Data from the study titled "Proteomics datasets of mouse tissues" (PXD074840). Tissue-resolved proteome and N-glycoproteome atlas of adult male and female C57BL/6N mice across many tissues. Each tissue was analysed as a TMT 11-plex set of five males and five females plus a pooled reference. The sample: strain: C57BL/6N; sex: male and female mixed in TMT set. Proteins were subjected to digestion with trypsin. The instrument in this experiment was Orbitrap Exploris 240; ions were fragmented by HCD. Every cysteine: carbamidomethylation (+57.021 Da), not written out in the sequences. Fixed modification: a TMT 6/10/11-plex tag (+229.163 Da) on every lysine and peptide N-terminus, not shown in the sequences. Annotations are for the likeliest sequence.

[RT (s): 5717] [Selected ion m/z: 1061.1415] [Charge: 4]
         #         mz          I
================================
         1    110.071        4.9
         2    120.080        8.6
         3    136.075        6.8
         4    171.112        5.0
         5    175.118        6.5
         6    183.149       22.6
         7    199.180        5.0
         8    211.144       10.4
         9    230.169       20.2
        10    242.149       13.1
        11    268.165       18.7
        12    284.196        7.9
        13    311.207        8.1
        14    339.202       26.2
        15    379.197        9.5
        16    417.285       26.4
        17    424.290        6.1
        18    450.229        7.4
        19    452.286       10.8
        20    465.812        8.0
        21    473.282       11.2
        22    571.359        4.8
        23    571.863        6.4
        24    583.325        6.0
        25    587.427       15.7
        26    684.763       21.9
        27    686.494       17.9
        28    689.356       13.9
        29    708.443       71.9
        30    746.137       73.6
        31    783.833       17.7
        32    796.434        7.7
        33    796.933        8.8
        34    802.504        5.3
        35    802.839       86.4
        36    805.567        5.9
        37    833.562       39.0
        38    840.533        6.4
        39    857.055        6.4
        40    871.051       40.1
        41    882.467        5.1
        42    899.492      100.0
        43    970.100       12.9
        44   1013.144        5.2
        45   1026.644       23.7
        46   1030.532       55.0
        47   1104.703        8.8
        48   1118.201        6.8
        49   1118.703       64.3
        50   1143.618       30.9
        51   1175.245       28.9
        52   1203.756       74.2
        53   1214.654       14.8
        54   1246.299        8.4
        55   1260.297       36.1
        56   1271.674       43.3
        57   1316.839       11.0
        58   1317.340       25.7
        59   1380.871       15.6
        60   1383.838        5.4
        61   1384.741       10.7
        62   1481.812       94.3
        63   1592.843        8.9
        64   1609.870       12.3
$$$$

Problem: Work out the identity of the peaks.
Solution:
175.118	y_1
473.282	y_4
689.356	y_6
899.492	y_8
1030.532	y_9
1143.618	y_10
1214.654	y_11
1271.674	y_12
1481.812	y_14
1609.870	y_15
587.427	b_1
686.494	b_2
833.562	b_3
417.285	b_3^2+
465.812	b_4^2+
571.359	b_6^2+
1383.838	b_8
871.051	b_9^2+
970.100	b_11^2+
1026.644	b_12^2+
684.763	b_12^3+
708.443	b_13^3+
1118.703	b_14^2+
746.137	b_14^3+
1175.245	b_15^2+
783.833	b_15^3+
1203.756	b_16^2+
802.839	b_16^3+
1260.297	b_17^2+
840.533	b_17^3+
1316.839	b_18^2+
1380.871	b_19^2+
882.467	y_8-17
1592.843	y_15-17
796.434	y_15-18^2+
805.567	a_3
171.112	internal-IG
183.149	internal-PL-28
211.144	internal-PL
242.149	internal-IQ
268.165	internal-PLG
284.196	internal-IIG
339.202	internal-IQP
452.286	internal-LIQP
583.325	internal-PLGAIM
120.080	imm(F)
230.169	cleaved tag
571.863	b_6^2+ 13C
796.933	y_15-18^2+ 13C
1317.340	b_18^2+ 13C

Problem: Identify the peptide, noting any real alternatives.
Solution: KVFPPNLEKPTLAIIGLIQPLGAIMPISELQGR (prob. 0.99)

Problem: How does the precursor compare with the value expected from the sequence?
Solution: Error +0.3 ppm vs. calculated m/z 1061.1412.

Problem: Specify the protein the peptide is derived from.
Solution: Flavin-containing monooxygenase 5 (Fmo5, P97872), residues 355 to 387.